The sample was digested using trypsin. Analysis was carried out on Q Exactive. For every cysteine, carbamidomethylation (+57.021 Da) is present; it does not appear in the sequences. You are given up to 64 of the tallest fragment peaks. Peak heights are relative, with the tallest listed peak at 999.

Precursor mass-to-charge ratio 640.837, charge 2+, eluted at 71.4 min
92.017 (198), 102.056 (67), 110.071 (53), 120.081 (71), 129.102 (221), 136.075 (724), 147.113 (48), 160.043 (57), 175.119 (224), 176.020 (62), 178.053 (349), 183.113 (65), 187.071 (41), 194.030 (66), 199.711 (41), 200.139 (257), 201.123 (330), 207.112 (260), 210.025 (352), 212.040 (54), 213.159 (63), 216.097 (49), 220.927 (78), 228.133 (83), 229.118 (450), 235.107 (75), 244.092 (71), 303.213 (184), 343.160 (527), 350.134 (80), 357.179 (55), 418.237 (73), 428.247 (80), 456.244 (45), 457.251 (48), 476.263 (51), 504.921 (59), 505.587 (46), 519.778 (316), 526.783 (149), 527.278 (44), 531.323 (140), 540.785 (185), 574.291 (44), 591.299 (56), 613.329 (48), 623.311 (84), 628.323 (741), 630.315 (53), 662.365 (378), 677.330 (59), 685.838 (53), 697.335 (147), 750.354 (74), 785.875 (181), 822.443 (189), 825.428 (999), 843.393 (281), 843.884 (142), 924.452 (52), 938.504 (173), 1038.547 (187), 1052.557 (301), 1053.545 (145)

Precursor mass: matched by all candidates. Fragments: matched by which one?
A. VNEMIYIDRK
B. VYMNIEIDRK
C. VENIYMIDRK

Answer: C
Matched ions (b and y): 8 for A, 6 for B and 14 for C.

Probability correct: 99%
Fragment assignments:
| m/z | ion |
|---|---|
| 102.056 | E immonium |
| 129.102 | y1-H2O |
| 136.075 | Y immonium |
| 147.113 | y1 |
| 200.139 | NI-CO internal |
| 201.123 | a2 |
| 216.097 | EN-CO internal |
| 228.133 | NI internal |
| 229.118 | b2 |
| 244.092 | EN internal |
| 303.213 | y2 |
| 343.160 | b3 |
| 357.179 | ENI internal |
| 418.237 | y3 |
| 428.247 | a4 |
| 456.244 | b4 |
| 526.783 | y8 2+ |
| 531.323 | y4 |
| 591.299 | y9 2+ |
| 662.365 | y5 |
| 750.354 | b6 |
| 825.428 | y6 |
| 938.504 | y7 |
| 1052.557 | y8 |